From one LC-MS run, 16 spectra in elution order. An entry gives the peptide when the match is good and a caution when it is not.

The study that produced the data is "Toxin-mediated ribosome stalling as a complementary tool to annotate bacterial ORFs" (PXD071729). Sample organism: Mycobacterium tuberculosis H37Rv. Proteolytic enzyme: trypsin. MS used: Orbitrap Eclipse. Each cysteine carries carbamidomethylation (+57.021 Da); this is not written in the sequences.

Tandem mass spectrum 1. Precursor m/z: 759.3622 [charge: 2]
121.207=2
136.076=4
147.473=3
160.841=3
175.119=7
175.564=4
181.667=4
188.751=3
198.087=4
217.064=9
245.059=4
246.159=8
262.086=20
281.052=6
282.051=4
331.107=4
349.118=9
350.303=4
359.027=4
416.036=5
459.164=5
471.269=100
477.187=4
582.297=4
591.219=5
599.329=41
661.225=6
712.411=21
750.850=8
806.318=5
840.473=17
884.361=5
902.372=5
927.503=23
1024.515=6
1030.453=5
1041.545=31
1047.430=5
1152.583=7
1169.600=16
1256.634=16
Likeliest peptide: M[+15.9949]NSQNSQIQPQAR (almost certain)
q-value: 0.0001; Precursor neutral mass: 1516.710 Da
What each peak is: y4 = 471.269; y5 = 599.329; y9 = 1041.545; y8 = 927.503; y6 = 712.411; b2 = 262.086; y7 = 840.473; y11 = 1256.634; y10 = 1169.600; b3 = 349.118; prec-NH3^2+ = 750.850; y2 = 246.159; y1 = 175.119; y10-NH3 = 1152.583; b6-NH3 = 661.225; y9-NH3 = 1024.515; b8-NH3 = 902.372; b7 = 806.318; b5 = 591.219; b4-H2O = 459.164; b2-CH4SO = 198.087; y5-NH3 = 582.297; b3-H2O = 331.107; b2-NH3 = 245.059

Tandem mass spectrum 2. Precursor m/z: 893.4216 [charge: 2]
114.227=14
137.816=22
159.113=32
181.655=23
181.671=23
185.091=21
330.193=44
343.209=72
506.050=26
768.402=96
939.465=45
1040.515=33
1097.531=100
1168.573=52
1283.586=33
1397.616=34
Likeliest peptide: SVTTNDAGTGNPAEQPAR (highly likely)
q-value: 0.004; Precursor neutral mass: 1784.829 Da
What each peak is: y11 = 1097.531; y7 = 768.402; y3 = 343.209; y12 = 1168.573; y9 = 939.465; y10 = 1040.515; y13 = 1283.586; a2 = 159.113

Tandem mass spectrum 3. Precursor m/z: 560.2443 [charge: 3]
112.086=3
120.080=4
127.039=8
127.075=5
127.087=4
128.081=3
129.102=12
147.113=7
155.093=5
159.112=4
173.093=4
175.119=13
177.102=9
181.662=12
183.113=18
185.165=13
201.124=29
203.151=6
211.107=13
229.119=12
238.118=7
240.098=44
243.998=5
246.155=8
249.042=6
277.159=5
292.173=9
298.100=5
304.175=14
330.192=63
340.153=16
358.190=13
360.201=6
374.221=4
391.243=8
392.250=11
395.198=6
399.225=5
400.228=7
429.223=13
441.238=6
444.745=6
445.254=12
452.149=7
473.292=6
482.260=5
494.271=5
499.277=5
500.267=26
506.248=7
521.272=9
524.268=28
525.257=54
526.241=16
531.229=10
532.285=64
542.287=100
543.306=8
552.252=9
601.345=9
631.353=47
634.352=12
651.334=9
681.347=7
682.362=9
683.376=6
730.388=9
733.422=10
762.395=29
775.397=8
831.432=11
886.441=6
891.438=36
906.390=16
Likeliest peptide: SDGDDSEAATEQLNAR (highly likely)
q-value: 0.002; Precursor neutral mass: 1677.711 Da
What each peak is: y1 = 175.119; y7 = 831.432; y5 = 601.345; y6 = 730.388; y2 = 246.155; y3 = 360.201; y4 = 473.292; Imm-R-NH3 = 112.086

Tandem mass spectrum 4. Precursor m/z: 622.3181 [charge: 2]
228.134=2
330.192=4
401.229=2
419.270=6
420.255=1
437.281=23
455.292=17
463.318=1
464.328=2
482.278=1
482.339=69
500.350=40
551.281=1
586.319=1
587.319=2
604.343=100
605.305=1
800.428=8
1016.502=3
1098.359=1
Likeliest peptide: VQTDPGGEITAR (about even)
Precursor neutral mass: 1242.622 Da
What each peak is: y8 = 800.428; y10 = 1016.502; b2 = 228.134

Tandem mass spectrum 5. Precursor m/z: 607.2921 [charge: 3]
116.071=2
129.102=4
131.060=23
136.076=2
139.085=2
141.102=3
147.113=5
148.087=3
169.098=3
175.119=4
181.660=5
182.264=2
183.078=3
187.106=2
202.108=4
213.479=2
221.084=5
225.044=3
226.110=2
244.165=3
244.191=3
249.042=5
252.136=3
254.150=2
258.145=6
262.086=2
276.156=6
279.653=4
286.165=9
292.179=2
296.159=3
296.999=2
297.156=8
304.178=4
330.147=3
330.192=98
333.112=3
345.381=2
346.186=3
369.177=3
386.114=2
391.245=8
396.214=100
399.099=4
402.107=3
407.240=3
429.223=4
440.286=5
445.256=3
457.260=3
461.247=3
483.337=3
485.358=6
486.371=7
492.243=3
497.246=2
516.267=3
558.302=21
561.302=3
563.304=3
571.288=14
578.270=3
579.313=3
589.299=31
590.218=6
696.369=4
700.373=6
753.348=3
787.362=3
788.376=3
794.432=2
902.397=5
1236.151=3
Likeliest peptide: [+42.0106]-SAPAQPAPGVDGGDPSQAR (highly likely)
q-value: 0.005; Precursor neutral mass: 1818.854 Da
What each peak is: y5 = 558.302; y9 = 902.397; y5^2+ = 279.653; y1 = 175.119; b4 = 369.177; y12^2+ = 578.270; y8 = 787.362; b2-H2O = 183.078; y4 = 461.247; y16-NH3^2+ = 753.348

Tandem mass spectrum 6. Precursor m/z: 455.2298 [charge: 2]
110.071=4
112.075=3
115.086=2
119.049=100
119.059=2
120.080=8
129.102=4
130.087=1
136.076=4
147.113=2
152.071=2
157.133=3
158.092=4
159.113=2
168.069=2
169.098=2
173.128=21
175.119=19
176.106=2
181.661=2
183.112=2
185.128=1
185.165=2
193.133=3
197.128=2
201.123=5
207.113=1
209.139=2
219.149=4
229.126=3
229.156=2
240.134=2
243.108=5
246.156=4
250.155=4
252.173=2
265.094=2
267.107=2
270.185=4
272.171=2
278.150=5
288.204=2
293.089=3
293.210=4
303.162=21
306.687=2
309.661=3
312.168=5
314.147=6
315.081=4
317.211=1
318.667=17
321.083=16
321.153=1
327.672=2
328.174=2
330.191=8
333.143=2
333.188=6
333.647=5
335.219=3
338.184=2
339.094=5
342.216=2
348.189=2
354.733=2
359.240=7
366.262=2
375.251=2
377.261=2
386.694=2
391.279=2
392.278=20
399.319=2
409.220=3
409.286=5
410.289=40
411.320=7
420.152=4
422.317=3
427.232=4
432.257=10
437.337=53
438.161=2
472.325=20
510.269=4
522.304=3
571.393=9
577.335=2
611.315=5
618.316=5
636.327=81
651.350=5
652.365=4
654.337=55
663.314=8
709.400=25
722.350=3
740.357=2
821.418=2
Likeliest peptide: FVEMVER (more likely than not)
Precursor neutral mass: 908.445 Da
What each peak is: y1 = 175.119; y5 = 663.314; Imm-F = 120.080; a2 = 219.149; y1-NH3 = 158.092; a3 = 348.189

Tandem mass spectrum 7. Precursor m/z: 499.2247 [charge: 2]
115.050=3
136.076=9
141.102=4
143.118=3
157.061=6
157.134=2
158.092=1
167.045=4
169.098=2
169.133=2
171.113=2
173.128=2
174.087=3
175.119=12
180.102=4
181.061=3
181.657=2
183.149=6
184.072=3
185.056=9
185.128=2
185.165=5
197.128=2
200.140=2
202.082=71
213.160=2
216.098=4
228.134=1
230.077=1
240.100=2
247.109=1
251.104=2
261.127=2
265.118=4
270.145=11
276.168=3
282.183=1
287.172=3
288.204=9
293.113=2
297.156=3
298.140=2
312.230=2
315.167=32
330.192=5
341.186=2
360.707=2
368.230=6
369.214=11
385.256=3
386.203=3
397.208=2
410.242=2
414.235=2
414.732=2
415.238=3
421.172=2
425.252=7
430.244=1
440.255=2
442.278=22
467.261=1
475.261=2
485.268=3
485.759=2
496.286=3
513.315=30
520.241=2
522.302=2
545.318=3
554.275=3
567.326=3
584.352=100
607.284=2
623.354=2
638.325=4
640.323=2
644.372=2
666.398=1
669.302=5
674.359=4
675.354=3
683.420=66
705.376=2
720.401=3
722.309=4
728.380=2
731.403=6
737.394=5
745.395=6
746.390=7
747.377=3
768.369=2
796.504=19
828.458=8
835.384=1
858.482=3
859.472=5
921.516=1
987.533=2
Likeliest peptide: NDVDMFTR (almost certain)
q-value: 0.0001; Precursor neutral mass: 996.435 Da
What each peak is: a2 = 202.082; y1 = 175.119; y5 = 669.302; y4 = 554.275; y2 = 276.168; y6 = 768.369; y1-NH3 = 158.092; b2 = 230.077
Another precursor seems to contribute: SNLVAAGPIR, 2+, precursor 499.29. Ions: y2 = 288.204; b3 = 315.167; y3 = 385.256; b4 = 414.235; y4 = 442.278; b5 = 485.268; y5 = 513.315; y6 = 584.352; y7 = 683.420; y8 = 796.504

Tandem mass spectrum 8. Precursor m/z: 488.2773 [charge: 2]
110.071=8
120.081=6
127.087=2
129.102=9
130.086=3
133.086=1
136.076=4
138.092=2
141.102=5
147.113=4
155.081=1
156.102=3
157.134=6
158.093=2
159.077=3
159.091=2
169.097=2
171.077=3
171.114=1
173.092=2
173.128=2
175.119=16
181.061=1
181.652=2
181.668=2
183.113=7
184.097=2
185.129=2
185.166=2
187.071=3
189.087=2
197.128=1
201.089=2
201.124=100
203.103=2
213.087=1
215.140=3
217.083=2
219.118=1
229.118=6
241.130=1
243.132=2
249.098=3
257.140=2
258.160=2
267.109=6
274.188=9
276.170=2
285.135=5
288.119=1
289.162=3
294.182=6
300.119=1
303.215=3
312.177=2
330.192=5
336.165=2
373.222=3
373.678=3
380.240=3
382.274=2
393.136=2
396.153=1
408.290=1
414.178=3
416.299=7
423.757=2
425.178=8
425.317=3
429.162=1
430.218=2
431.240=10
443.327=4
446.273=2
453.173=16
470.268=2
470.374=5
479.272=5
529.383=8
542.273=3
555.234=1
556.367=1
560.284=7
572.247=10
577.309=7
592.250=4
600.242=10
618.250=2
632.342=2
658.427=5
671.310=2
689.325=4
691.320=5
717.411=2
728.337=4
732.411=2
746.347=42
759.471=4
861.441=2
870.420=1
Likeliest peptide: ESTEILKR (highly likely)
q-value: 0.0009; Precursor neutral mass: 974.540 Da
What each peak is: y1 = 175.119; y4 = 529.383; y3 = 416.299; y5 = 658.427; prec-H2O^2+ = 479.272; y6 = 759.471; y2 = 303.215; y6^2+ = 380.240; y7^2+ = 423.757; y1-NH3 = 158.093; a2 = 189.087; b2 = 217.083; b4-H2O = 429.162; b3-H2O = 300.119
Another precursor seems to contribute: DLGEEHFK, 2+, precursor 487.73. Ions: y1 = 147.113; b2 = 229.118; y2 = 294.182; y3 = 431.240; y4 = 560.284; y5 = 689.325; y6 = 746.347

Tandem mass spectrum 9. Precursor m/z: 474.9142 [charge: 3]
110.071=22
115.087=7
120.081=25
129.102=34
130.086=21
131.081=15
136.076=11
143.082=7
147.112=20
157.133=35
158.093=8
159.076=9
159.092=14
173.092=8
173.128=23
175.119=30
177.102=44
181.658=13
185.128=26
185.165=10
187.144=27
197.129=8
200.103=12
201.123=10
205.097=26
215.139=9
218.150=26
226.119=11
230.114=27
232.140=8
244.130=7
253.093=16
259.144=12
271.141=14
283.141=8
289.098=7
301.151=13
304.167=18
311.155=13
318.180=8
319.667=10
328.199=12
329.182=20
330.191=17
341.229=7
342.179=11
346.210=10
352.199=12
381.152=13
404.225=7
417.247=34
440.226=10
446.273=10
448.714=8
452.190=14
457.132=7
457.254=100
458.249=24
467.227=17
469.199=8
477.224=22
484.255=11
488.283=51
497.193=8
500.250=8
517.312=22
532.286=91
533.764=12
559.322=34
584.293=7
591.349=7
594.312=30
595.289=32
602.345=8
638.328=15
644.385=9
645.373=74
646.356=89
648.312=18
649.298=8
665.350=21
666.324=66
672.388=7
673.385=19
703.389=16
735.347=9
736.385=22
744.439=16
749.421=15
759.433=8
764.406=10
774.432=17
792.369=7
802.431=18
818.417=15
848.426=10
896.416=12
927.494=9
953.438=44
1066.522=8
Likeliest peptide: IAATLGCAAHPQGR (almost certain)
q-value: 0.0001; Precursor neutral mass: 1421.721 Da
What each peak is: y4 = 457.254; y9 = 953.438; a2 = 157.133; y1 = 175.119; y5 = 594.312; b2 = 185.128; y7 = 736.385; Imm-H = 110.071; y9^2+ = 477.224; y6 = 665.350; y10^2+ = 533.764; y8 = 896.416; internal AAT-H2O = 226.119; y4-NH3 = 440.226; y10 = 1066.522; y8^2+ = 448.714; y1-NH3 = 158.093; internal PQG = 283.141; y2 = 232.140; y11^2+ = 584.293; internal AAT = 244.130; internal GCA = 289.098
Another precursor seems to contribute: TLHDQALSAAAQAK, 3+, precursor 475.59. Ions: y1 = 147.112; b2 = 215.139; y2 = 218.150; y3 = 346.210; b3 = 352.199; y4 = 417.247; b4 = 467.227; y5 = 488.283; y6 = 559.322; y7 = 646.356; b6 = 666.324; y8 = 759.433

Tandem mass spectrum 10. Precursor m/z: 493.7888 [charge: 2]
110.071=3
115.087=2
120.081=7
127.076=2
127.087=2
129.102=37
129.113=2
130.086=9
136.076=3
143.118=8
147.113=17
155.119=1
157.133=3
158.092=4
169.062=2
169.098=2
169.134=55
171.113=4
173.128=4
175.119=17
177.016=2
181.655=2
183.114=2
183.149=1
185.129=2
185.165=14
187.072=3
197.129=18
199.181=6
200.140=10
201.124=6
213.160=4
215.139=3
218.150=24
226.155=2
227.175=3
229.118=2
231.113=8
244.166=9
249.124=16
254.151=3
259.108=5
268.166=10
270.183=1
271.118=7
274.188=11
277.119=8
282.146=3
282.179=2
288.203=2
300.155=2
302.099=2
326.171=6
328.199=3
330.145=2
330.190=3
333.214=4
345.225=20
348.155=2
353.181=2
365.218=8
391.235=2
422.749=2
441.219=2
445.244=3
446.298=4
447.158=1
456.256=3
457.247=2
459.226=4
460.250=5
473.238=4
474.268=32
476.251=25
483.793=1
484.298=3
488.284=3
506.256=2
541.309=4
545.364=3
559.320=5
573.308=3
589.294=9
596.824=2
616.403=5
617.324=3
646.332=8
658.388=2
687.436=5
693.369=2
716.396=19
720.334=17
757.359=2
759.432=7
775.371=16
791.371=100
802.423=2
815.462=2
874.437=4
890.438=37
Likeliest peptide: AAKPIDFPK (highly likely)
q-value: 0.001; Precursor neutral mass: 985.563 Da
What each peak is: y1-H2O = 129.102; y6 = 716.396; y1 = 147.113; y1-NH3 = 130.086; y2 = 244.166; Imm-F = 120.081; b3-NH3 = 254.151; y4 = 506.256; a2 = 115.087; y3 = 391.235; y2-H2O = 226.155; y7^2+ = 422.749
Another precursor seems to contribute: EGLAAVISVK, 2+, precursor 493.80. Ions: b2 = 187.072; b3 = 300.155; y3 = 333.214; y4 = 446.298; y5 = 545.364; y6 = 616.403; y7 = 687.436

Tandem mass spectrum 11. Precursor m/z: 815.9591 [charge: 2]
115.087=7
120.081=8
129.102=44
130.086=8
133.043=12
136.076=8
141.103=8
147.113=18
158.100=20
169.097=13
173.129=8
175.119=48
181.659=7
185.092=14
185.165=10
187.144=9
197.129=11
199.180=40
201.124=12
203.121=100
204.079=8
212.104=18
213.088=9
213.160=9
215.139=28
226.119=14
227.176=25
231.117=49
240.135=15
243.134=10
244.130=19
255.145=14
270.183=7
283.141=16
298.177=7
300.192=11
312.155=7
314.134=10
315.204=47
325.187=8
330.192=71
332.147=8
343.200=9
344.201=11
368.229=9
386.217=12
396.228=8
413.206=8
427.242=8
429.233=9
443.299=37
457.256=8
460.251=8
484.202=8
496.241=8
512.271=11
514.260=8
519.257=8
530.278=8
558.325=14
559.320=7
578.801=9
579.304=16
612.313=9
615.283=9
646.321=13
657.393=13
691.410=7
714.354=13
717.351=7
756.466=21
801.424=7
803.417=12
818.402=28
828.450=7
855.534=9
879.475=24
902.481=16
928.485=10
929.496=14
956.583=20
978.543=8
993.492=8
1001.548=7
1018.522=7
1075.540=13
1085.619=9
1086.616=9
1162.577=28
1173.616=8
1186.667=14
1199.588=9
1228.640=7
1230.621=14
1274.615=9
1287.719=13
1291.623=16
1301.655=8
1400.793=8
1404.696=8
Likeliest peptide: MVLTTETVVVDKPAK (almost certain)
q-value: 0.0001; Precursor neutral mass: 1629.904 Da
What each peak is: a2 = 203.121; b2 = 231.117; y3 = 315.204; y1-H2O = 129.102; y4 = 443.299; y7 = 756.466; y9 = 956.583; y1 = 147.113; y5 = 558.325; y11 = 1186.667; y12 = 1287.719; y6 = 657.393; y2-NH3 = 201.124; b3 = 344.201; internal TVV = 300.192; internal TTE-H2O = 314.134; internal ETVV = 429.233; y10 isotope = 1086.616; y8 = 855.534; internal VDK = 343.200; y10 = 1085.619; y1-NH3 = 130.086; y13 = 1400.793; b4-H2O = 427.242; internal TTE = 332.147; y3-NH3 = 298.177
Another precursor seems to contribute: LLLESGSITAGEIGDR, 2+, precursor 815.94. Ions: y1 = 175.119; b2 = 227.176; y4 = 460.251; y6 = 646.321; y7 = 717.351; y8 = 818.402; y10 = 1018.522; y11 = 1075.540; y12 = 1162.577; y13 = 1291.623; y14 = 1404.696

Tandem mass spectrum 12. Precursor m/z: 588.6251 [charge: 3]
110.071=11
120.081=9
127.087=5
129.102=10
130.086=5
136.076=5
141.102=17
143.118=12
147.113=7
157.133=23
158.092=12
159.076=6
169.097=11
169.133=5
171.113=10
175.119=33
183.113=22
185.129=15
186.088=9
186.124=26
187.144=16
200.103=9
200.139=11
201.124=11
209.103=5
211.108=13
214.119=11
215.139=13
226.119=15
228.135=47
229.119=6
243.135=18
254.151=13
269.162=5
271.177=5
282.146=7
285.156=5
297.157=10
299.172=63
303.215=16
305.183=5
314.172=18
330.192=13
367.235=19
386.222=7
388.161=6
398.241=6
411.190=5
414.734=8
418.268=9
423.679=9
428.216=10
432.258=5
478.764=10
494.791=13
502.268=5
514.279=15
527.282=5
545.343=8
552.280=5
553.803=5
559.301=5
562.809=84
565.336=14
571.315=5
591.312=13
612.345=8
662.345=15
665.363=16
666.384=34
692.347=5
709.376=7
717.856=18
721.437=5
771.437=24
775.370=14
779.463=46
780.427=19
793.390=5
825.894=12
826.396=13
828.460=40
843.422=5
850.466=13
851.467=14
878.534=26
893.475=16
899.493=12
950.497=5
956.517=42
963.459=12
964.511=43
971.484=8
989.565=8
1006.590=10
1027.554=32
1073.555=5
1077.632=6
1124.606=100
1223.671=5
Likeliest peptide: LTDERVEQMASESLR (highly likely)
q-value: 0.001; Precursor neutral mass: 1762.853 Da
What each peak is: y1 = 175.119; y12^2+ = 717.856; a2 = 187.144; y6 = 662.345; y13^2+ = 775.370; b7-NH3 = 826.396; b2 = 215.139; y5 = 591.312; y1-NH3 = 158.092; y14^2+ = 825.894; b8 = 971.484; y2-NH3 = 271.177; b7 = 843.422; y7 = 793.390
Another precursor seems to contribute: INAIEVPAGAGPELEKR, 3+, precursor 588.66. Ions: b2 = 228.135; b3 = 299.172; y2 = 303.215; y3 = 432.258; y4 = 545.343; y6 = 771.437; y7 = 828.460; y8 = 899.493; y9 = 956.517; y10 = 1027.554; y11 = 1124.606; y12 = 1223.671

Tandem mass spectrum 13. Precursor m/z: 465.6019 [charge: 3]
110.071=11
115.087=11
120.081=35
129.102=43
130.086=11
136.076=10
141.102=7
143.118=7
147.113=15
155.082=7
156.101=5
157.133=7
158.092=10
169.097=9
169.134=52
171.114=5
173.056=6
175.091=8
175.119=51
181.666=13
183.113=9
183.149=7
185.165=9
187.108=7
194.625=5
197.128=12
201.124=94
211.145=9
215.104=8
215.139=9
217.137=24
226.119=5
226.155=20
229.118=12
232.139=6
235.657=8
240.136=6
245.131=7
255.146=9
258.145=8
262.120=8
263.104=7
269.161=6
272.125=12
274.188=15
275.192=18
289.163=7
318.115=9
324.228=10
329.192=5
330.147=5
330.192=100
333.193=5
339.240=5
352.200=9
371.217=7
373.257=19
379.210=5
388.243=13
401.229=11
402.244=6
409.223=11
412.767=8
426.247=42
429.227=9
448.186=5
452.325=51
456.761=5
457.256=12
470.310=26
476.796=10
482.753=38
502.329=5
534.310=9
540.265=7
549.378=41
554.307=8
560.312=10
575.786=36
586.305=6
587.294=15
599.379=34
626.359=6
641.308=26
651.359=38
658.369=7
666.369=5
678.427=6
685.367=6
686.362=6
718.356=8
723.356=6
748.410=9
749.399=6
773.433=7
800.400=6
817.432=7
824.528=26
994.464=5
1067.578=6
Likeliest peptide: DLVDGAPKPLLEK (almost certain)
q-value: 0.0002; Precursor neutral mass: 1393.784 Da
What each peak is: a2 = 201.124; y1-H2O = 129.102; y5 = 599.379; y7 = 824.528; y1 = 147.113; b2 = 229.118; y1-NH3 = 130.086; y9^2+ = 476.796; y10^2+ = 534.310; y7^2+ = 412.767; y2-H2O = 258.145; y4 = 502.329

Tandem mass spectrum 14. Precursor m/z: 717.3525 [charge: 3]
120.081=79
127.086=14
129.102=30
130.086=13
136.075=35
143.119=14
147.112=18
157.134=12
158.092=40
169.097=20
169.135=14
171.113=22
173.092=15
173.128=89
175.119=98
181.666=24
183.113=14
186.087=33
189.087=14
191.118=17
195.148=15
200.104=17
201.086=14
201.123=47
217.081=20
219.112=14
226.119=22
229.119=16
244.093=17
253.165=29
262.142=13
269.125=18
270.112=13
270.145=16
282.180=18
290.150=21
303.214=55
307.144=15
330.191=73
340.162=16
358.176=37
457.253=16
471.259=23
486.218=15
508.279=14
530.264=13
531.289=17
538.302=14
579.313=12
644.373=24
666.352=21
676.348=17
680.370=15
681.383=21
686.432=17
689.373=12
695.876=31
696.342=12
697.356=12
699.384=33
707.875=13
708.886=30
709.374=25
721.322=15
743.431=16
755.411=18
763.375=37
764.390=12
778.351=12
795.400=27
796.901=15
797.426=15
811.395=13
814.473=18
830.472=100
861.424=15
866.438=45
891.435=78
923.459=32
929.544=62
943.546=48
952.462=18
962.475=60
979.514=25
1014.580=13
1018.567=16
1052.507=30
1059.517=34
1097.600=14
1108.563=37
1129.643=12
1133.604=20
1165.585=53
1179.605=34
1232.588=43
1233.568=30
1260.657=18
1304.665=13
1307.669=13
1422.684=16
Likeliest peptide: NATAAEGLDQAELAETFDKR (almost certain)
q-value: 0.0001; Precursor neutral mass: 2149.036 Da
What each peak is: y1 = 175.119; Imm-F = 120.081; y2 = 303.214; y7 = 866.438; a2 = 158.092; b4 = 358.176; y9 = 1108.563; y10 = 1179.605; b2 = 186.087; y17-H2O^2+ = 923.459; y6 = 795.400; y8 = 979.514; y5 = 666.352; b3-H2O = 269.125; y12 = 1422.684; b4-H2O = 340.162; y14^2+ = 796.901; y15^2+ = 861.424; y11 = 1307.669; b3-NH3 = 270.112

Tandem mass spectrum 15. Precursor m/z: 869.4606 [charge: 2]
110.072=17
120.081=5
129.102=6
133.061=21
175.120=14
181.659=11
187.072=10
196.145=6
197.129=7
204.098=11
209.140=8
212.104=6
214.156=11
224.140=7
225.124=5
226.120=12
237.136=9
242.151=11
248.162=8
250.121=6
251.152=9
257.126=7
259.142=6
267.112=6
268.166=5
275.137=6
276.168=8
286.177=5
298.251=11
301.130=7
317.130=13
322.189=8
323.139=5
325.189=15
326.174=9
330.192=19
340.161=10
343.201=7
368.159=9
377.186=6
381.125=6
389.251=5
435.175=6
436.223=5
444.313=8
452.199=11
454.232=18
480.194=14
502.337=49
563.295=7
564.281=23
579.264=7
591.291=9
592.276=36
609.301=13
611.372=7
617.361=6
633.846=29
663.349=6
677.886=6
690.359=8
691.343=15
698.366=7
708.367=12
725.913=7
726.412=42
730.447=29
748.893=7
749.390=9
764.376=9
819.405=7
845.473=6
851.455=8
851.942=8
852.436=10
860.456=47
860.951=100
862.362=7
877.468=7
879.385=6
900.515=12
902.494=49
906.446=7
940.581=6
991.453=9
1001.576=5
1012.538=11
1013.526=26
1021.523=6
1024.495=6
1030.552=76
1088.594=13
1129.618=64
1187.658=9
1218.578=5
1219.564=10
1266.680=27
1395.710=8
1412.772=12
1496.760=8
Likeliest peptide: QLTEHVQGDIDLITR (almost certain)
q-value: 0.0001; Precursor neutral mass: 1736.907 Da
What each peak is: prec-NH3^2+ = 860.951; y9 = 1030.552; y10 = 1129.618; y4 = 502.337; y8 = 902.494; prec-H2O^2+ = 860.456; b5-NH3 = 592.276; y6 = 730.447; y11^2+ = 633.846; y11 = 1266.680; y9-NH3 = 1013.526; b4-H2O = 454.232; Imm-H = 110.072; b6-NH3 = 691.343; b3-H2O = 325.189; y1 = 175.120; b5 = 609.301; b6 = 708.367; b2 = 242.151; y9-H2O = 1012.538; a2 = 214.156; b11-NH3 = 1219.564; internal TEH = 368.159; internal HV = 237.136; b5-H2O = 591.291; b3-NH3 = 326.174; b9-NH3 = 991.453; y13^2+ isotope = 749.390; y13 = 1496.760; y12 = 1395.710; internal HV-CO = 209.140; b6-H2O = 690.359; y2 = 276.168; y13^2+ = 748.893; b3 = 343.201; b2-H2O = 224.140; y12^2+ = 698.366; b7-NH3 = 819.405; y2-NH3 = 259.142; y5 = 617.361; y7 = 845.473; b2-NH3 = 225.124; y3 = 389.251; b11-H2O = 1218.578

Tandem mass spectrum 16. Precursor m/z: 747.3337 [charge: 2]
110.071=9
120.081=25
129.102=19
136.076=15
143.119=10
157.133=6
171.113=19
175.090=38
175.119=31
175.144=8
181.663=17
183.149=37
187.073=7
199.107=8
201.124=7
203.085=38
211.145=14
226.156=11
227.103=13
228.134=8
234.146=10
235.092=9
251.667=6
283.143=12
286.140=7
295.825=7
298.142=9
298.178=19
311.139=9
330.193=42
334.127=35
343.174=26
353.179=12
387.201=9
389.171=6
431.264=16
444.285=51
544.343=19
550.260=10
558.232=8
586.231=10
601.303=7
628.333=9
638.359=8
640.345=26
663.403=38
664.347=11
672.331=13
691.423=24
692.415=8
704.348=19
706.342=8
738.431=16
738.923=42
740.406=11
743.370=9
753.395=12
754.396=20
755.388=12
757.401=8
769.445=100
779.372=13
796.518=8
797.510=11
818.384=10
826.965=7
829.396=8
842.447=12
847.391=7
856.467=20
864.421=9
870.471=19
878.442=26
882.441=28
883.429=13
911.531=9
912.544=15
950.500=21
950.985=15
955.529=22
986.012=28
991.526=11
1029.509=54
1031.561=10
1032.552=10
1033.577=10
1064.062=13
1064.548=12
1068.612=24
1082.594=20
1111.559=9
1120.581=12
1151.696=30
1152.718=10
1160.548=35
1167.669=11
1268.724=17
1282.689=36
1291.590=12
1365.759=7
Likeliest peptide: MAMMFEDGHPLSK (almost certain)
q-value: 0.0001; Precursor neutral mass: 1492.653 Da
What each peak is: y9 = 1029.509; y4 = 444.285; b2 = 203.085; a2 = 175.090; b3 = 334.127; y10 = 1160.548; y8 = 882.441; Imm-F = 120.081; internal PLS = 298.178; y1-H2O = 129.102; y7 = 753.395; y11 = 1291.590; y2 = 234.146; Imm-H = 110.071; y8-H2O = 864.421; y6 = 638.359